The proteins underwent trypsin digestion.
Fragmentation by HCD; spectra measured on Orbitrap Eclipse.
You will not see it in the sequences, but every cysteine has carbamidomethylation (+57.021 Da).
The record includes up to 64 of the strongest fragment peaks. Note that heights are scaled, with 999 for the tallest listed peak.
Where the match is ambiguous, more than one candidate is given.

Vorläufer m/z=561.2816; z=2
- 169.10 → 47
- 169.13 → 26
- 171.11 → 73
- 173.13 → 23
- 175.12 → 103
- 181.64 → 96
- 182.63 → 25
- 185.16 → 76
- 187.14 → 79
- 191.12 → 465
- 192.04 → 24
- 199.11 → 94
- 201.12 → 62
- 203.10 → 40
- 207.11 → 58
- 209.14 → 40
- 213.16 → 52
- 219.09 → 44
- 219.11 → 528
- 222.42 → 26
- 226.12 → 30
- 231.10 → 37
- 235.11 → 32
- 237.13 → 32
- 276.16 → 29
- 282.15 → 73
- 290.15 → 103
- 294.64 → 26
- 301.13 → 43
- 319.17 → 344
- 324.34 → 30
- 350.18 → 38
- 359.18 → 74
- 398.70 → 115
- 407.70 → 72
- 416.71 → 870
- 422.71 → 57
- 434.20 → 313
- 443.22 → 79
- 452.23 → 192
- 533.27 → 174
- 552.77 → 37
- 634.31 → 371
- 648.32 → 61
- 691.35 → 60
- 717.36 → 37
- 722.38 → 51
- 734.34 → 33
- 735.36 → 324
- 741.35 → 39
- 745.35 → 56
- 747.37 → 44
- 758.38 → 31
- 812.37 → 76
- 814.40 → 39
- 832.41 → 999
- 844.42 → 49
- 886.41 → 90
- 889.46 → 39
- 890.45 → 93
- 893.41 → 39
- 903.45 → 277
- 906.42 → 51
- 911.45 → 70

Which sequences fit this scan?
AFAPTTVN[+0.9840]SGR
Certainty: 0.99

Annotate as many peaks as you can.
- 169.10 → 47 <AP internal>
- 169.13 → 26 <?>
- 171.11 → 73 <PT-28 internal>
- 173.13 → 23 <TV-28 internal>
- 175.12 → 103 <y(1)>
- 181.64 → 96 <?>
- 182.63 → 25 <?>
- 185.16 → 76 <?>
- 187.14 → 79 <?>
- 191.12 → 465 <a(2)>
- 192.04 → 24 <?>
- 199.11 → 94 <PT internal>
- 201.12 → 62 <TV internal>
- 203.10 → 40 <TT internal>
- 207.11 → 58 <?>
- 209.14 → 40 <?>
- 213.16 → 52 <?>
- 219.09 → 44 <?>
- 219.11 → 528 <b(2)>
- 222.42 → 26 <?>
- 226.12 → 30 <?>
- 231.10 → 37 <?>
- 235.11 → 32 <?>
- 237.13 → 32 <?>
- 276.16 → 29 <?>
- 282.15 → 73 <?>
- 290.15 → 103 <b(3)>
- 294.64 → 26 <?>
- 301.13 → 43 <?>
- 319.17 → 344 <y(3)>
- 324.34 → 30 <?>
- 350.18 → 38 <?>
- 359.18 → 74 <y(7)-18^2>
- 398.70 → 115 <?>
- 407.70 → 72 <y(8)-18^2>
- 416.71 → 870 <y(8)^2>
- 422.71 → 57 <?>
- 434.20 → 313 <y(4)>
- 443.22 → 79 <y(9)-18^2>
- 452.23 → 192 <y(9)^2>
- 533.27 → 174 <y(5)>
- 552.77 → 37 <precursor-17^2>
- 634.31 → 371 <y(6)>
- 648.32 → 61 <?>
- 691.35 → 60 <?>
- 717.36 → 37 <?>
- 722.38 → 51 <?>
- 734.34 → 33 <?>
- 735.36 → 324 <y(7)>
- 741.35 → 39 <?>
- 745.35 → 56 <?>
- 747.37 → 44 <?>
- 758.38 → 31 <?>
- 812.37 → 76 <?>
- 814.40 → 39 <y(8)-18>
- 832.41 → 999 <y(8)>
- 844.42 → 49 <?>
- 886.41 → 90 <?>
- 889.46 → 39 <?>
- 890.45 → 93 <?>
- 893.41 → 39 <?>
- 903.45 → 277 <y(9)>
- 906.42 → 51 <?>
- 911.45 → 70 <?>